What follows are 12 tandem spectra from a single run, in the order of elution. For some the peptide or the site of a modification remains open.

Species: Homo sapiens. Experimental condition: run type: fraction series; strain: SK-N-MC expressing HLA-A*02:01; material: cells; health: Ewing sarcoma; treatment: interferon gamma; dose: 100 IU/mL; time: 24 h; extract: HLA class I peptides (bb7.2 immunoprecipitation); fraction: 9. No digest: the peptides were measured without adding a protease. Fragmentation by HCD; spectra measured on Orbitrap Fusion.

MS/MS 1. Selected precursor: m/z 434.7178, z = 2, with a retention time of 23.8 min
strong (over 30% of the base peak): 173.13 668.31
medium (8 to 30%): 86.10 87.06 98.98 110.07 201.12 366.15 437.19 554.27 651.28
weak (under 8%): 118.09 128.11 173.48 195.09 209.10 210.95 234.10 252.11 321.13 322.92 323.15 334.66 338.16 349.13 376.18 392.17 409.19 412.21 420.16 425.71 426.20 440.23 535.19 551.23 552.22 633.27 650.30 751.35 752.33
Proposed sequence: SLNGGHANV, 99%
Modifications: none; Calculated mass: 867.4199 Da; Cleavages seen: 4 of 8; From protein: UV radiation resistance-associated gene protein (UVRAG, Q9P2Y5); Position in protein: 571-579
Assignments: 118.09 (y1 +V), 440.23 (y4 +HAN), 554.27 (y6 +GG), 668.31 (y7 +N), 334.66 (y7^2+), 201.12 (b2 +SL), 751.35 (b8), 376.18 (b8^2+), 651.28 (y7-NH3), 173.13 (a2), 425.71 (precursor-H2O^2+), 426.20 (precursor-NH3^2+), 195.09 (internal-GH), 209.10 (internal-HA), 252.11 (internal-GGH), 323.15 (internal-HAN), 366.15 (internal-NGGH), 86.10 (imm(L/I)), 87.06 (imm(N)), 110.07 (imm(H))

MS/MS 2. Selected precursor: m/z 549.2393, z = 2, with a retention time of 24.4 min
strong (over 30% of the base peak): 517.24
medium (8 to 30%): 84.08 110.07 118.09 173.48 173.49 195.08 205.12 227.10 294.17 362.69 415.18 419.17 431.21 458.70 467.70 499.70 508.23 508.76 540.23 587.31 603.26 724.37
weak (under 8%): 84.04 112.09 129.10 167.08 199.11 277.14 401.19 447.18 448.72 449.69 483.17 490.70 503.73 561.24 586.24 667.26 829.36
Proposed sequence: [Gln->pyro-Glu]-QM[Oxidation]DHRPESV, 99%
Modifications: cyclisation to pyroglutamate on the N-terminus and oxidation on M2; Calculated mass: 1096.4608 Da; Cleavages seen: 5 of 8; From protein: Protein downstream neighbor of Son (DONSON, Q9NYP3); Position in protein: 392-400
Assignments: 118.09 (y1 +V), 205.12 (y2 +S), 431.21 (y4 +PE), 587.31 (y5 +R), 724.37 (y6 +H), 362.69 (y6^2+), 667.26 (b5), 447.18 (b7^2+ +PE), 490.70 (b8^2+ +S), 195.08 (b2-CH4SO), 603.26 (b5-CH4SO), 829.36 (b7-CH4SO), 84.04 (a1), 517.24 (precursor-CH4SO^2+), 540.23 (precursor-H2O^2+), 110.07 (imm(H)), 112.09 (imm(R-NH3))

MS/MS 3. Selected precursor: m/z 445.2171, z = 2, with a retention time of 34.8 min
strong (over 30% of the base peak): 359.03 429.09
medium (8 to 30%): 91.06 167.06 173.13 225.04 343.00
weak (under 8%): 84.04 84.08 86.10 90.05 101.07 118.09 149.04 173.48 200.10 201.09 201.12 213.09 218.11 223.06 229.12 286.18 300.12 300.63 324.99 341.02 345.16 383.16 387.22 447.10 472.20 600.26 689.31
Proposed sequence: DQTTGTPAV, 35%; alternatively GTDTQTPAV, 25%; alternatively TVNDELQA, 5%; alternatively something unlisted, 35%
Assignments (best match): 118.09 (y1 +V), 286.18 (y3 +PA), 387.22 (y4 +T), 84.04 (imm(Q-NH3)), 101.07 (imm(Q))

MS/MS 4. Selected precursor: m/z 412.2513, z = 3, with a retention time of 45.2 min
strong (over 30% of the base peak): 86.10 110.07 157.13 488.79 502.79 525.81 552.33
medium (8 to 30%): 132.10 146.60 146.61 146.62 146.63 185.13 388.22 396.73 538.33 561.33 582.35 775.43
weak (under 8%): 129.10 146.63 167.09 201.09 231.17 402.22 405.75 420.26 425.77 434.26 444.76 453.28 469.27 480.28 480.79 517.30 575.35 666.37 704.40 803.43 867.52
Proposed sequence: ALAERIRGHVL, 99%
Modifications: none; Calculated mass: 1233.7306 Da; Cleavages seen: 7 of 10; From protein: Pumilio homolog 1 (PUM1, Q14671); Position in protein: 916-926
Assignments: 132.10 (y1 +L), 231.17 (y2 +V), 425.77 (y7^2+), 525.81 (y9^2+ +AE), 582.35 (y10^2+ +L), 185.13 (b2 +AL), 405.75 (b7^2+), 867.52 (b8 +G), 434.26 (b8^2+), 502.79 (b9^2+ +H), 552.33 (b10^2+ +V), 517.30 (y9-NH3^2+), 157.13 (a2), 201.09 (internal-AE), 86.10 (imm(L/I)), 110.07 (imm(H))

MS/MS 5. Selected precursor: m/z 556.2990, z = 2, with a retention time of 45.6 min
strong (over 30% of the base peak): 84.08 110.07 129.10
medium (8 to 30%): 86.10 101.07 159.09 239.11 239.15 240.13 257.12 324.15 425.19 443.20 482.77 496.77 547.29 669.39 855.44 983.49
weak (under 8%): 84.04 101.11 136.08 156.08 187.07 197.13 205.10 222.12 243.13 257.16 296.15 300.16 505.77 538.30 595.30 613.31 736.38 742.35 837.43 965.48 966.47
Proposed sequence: KQLEGIWHT, 99%
Modifications: none; Calculated mass: 1110.5822 Da; Cleavages seen: 7 of 8; From protein: Desumoylating isopeptidase 1 (DESI1, Q6ICB0); Position in protein: 31-39
Assignments: 257.12 (y2 +HT), 443.20 (y3 +W), 613.31 (y5 +GI), 742.35 (y6 +E), 855.44 (y7 +L), 983.49 (y8 +Q), 257.16 (b2 +KQ), 669.39 (b6), 496.77 (b8^2+ +WH), 239.11 (y2-H2O), 425.19 (y3-H2O), 595.30 (y5-H2O), 837.43 (y7-H2O), 965.48 (y8-H2O), 966.47 (y8-NH3), 239.15 (b2-H2O), 240.13 (b2-NH3), 538.30 (b5-H2O), 101.11 (a1), 547.29 (precursor-H2O^2+), 187.07 (internal-EG), 243.13 (internal-LE), 296.15 (internal-WH-CO), 300.16 (internal-LEG), 324.15 (internal-WH), 84.04 (imm(E-H2O)), 84.08 (imm(K-NH3)), 86.10 (imm(L/I)), 101.07 (imm(Q)), 110.07 (imm(H)), 159.09 (imm(W))

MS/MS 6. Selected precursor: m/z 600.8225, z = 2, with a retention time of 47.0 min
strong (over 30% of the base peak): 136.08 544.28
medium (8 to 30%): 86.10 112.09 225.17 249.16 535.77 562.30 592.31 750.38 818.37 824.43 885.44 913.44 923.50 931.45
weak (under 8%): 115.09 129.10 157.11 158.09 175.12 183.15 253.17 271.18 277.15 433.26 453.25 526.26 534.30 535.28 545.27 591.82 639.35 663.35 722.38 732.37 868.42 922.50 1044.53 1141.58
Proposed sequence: no reliable match

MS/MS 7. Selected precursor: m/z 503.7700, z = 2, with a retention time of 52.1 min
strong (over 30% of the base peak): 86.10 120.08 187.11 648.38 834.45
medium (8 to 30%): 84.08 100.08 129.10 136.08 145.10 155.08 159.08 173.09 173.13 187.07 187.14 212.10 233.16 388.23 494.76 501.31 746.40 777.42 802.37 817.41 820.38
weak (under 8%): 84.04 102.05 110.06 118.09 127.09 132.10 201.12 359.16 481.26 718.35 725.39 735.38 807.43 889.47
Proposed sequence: ATGEFLRNV, 99%
Modifications: none; Calculated mass: 1005.5243 Da; Cleavages seen: 6 of 8; From protein: NFX1-type zinc finger-containing protein 1 (ZNFX1, Q9P2E3); Position in protein: 566-574
Assignments: 118.09 (y1 +V), 388.23 (y3 +RN), 501.31 (y4 +L), 648.38 (y5 +F), 777.42 (y6 +E), 834.45 (y7 +G), 173.09 (b2 +AT), 359.16 (b4 +GE), 100.08 (y1-H2O), 817.41 (y7-NH3), 155.08 (b2-H2O), 212.10 (b3-H2O), 145.10 (a2), 494.76 (precursor-H2O^2+), 159.08 (internal-TG), 187.07 (internal-GE), 84.04 (imm(E-H2O)), 86.10 (imm(L/I)), 102.05 (imm(E)), 120.08 (imm(F))

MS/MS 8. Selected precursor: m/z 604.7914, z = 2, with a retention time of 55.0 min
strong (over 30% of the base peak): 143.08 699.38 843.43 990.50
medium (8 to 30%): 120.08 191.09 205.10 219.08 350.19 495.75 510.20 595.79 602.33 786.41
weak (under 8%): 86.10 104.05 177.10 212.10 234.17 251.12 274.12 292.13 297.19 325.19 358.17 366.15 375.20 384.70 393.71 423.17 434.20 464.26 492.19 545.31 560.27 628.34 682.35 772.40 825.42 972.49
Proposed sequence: SMFGSPGGLREA, 99%
Modifications: none; Calculated mass: 1207.5656 Da; Cleavages seen: 8 of 11; From protein: POZ-, AT hook-, and zinc finger-containing protein 1 (PATZ1, Q9HBE1); Position in protein: 278-289
Assignments: 375.20 (y3 +REA), 545.31 (y5 +GL), 602.33 (y6 +G), 699.38 (y7 +P), 350.19 (y7^2+), 786.41 (y8 +S), 393.71 (y8^2+), 843.43 (y9 +G), 219.08 (b2 +SM), 366.15 (b3 +F), 423.17 (b4 +G), 510.20 (b5 +S), 560.27 (b11^2+), 358.17 (y3-NH3), 682.35 (y7-NH3), 384.70 (y8-H2O^2+), 825.42 (y9-H2O), 492.19 (b5-H2O), 191.09 (a2), 595.79 (precursor-H2O^2+), 177.10 (internal-FG-CO), 205.10 (internal-FG), 212.10 (internal-PGG), 274.12 (internal-FGS-H2O), 292.13 (internal-FGS), 325.19 (internal-PGGL), 86.10 (imm(L/I)), 104.05 (imm(M)), 120.08 (imm(F))

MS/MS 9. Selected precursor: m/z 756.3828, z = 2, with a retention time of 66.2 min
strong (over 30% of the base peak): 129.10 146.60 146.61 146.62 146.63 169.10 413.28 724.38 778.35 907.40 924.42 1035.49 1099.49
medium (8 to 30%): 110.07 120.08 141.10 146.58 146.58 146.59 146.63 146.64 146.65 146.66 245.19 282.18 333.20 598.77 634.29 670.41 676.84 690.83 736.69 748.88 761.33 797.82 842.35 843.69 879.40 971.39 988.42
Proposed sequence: RM[Oxidation]FFEDEKPALL, 99%
Modifications: oxidation on M2; Calculated mass: 1510.7490 Da; Cleavages seen: 6 of 11; From protein: Cytoskeleton-associated protein 5 (CKAP5, Q14008); Position in protein: 791-802
Assignments: 245.19 (y2 +LL), 413.28 (y4 +PA), 670.41 (y6 +EK), 842.35 (b6), 971.39 (b7 +E), 1099.49 (b8 +K), 598.77 (b9^2+ +P), 634.29 (b10^2+ +A), 690.83 (b11^2+ +L), 778.35 (b6-CH4SO), 907.40 (b7-CH4SO), 1035.49 (b8-CH4SO), 724.38 (precursor-CH4SO^2+), 120.08 (imm(F))

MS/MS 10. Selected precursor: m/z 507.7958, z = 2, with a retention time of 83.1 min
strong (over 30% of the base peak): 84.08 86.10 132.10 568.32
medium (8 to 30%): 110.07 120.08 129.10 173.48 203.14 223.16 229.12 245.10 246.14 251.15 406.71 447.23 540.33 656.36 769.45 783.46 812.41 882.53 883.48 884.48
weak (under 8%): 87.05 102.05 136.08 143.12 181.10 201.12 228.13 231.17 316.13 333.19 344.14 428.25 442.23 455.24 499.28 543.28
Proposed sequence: KALDDILNL, 50%; alternatively ISNIDLLNL, 45%
Assignments (best match): 132.10 (y1 +L), 246.14 (y2 +N), 428.25 (b4), 543.28 (b5 +D), 656.36 (b6 +I), 769.45 (b7 +L), 883.48 (b8 +N), 228.13 (y2-H2O), 229.12 (y2-NH3), 499.28 (precursor-NH3^2+), 344.14 (internal-LDD), 84.08 (imm(K-NH3)), 86.10 (imm(L/I)), 87.05 (imm(N))

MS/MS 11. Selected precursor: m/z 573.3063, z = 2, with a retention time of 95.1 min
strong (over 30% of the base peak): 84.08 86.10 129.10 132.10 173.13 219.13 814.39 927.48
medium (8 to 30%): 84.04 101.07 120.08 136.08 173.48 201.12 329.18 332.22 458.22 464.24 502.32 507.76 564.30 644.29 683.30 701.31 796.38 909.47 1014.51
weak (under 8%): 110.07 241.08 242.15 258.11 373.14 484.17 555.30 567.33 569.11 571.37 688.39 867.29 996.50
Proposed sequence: SLQEDAGLLSL, 99%
Modifications: none; Calculated mass: 1144.5976 Da; Cleavages seen: 8 of 10; From protein: AP-4 complex accessory subunit RUSC1 (RUSC1, Q9BVN2); Position in protein: 615-625
Assignments: 132.10 (y1 +L), 219.13 (y2 +S), 332.22 (y3 +L), 502.32 (y5 +GL), 688.39 (y7 +DA), 201.12 (b2 +SL), 329.18 (b3 +Q), 458.22 (b4 +E), 644.29 (b6 +DA), 701.31 (b7 +G), 814.39 (b8 +L), 927.48 (b9 +L), 1014.51 (b10 +S), 683.30 (b7-H2O), 796.38 (b8-H2O), 909.47 (b9-H2O), 996.50 (b10-H2O), 173.13 (a2), 564.30 (precursor-H2O^2+), 242.15 (internal-LQ), 258.11 (internal-QE), 373.14 (internal-QED), 84.04 (imm(E-H2O)), 86.10 (imm(L/I)), 101.07 (imm(Q))

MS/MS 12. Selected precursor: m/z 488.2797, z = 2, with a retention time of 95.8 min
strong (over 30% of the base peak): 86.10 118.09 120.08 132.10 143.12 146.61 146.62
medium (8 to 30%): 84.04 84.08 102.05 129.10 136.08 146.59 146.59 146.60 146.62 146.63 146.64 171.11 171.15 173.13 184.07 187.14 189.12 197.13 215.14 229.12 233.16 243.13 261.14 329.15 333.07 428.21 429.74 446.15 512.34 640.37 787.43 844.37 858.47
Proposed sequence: ALENIVFAV, 55%; alternatively VVNDVLFAV, 25%; alternatively something unlisted, 20%
Assignments (best match): 118.09 (y1 +V), 189.12 (y2 +A), 428.21 (b4), 640.37 (b6 +IV), 787.43 (b7 +F), 858.47 (b8 +A), 171.11 (y2-H2O), 84.04 (imm(E-H2O)), 86.10 (imm(L/I)), 102.05 (imm(E)), 120.08 (imm(F))